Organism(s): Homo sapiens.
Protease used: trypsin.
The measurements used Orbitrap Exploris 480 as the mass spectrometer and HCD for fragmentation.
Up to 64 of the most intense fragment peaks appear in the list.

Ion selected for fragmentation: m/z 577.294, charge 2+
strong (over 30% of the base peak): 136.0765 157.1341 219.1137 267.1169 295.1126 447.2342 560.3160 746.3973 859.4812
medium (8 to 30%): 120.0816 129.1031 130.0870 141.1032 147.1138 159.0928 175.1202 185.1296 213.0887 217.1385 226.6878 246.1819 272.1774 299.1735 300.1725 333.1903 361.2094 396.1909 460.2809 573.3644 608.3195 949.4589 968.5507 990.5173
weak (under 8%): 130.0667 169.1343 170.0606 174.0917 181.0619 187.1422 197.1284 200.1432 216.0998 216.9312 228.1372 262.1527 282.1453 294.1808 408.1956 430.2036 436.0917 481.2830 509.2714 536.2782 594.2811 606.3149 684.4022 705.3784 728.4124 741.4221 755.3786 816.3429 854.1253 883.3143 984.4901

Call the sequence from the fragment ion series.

The 2+ precursor at m/z 577.294 corresponds to a neutral mass of 1152.573 Da.

Series: y; read from: C-terminus; start: water plus a proton (19.018):
y1 175.1202: +156.1024 = R
y2 262.1527: +87.0325 = S
y3 333.1903: +71.0376 = A
y4 447.2342: +114.0439 = N
y5 560.3160: +113.0818 = L/I
y6 746.3973: +186.0813 = W
y7 859.4812: +113.0839 = L/I
y8 990.5173: +131.0361 = M
Step from the final y ion to the whole peptide (MH+): 163.06 = Y

From the N-terminus, the b series, with one proton (1.007) as its origin:
b2 295.1126: +294.1053 = a gap that could be F + M(+15.99), or M + Y
b3 408.1956: +113.0830 = L/I
b4 594.2811: +186.0855 = W

Assigned peptide YMLWLNASR, theoretical mass 1152.575 Da. These steps cannot tell L from I.

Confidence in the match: very strong, 99%
Annotated peaks: [(175.1202, "y1+"), (262.1527, "y2+"), (333.1903, "y3+"), (447.2342, "y4+"), (560.3160, "y5+"), (746.3973, "y6+"), (859.4812, "y7+"), (990.5173, "y8+"), (295.1126, "b2+"), (408.1956, "b3+"), (594.2811, "b4+"), (430.2036, "y4-NH3+"), (267.1169, "a2+"), (228.1372, "internal LN"), (272.1774, "internal LW-CO"), (299.1735, "internal LNA"), (300.1725, "internal LW"), (136.0765, "imm. Y"), (159.0928, "imm. W")]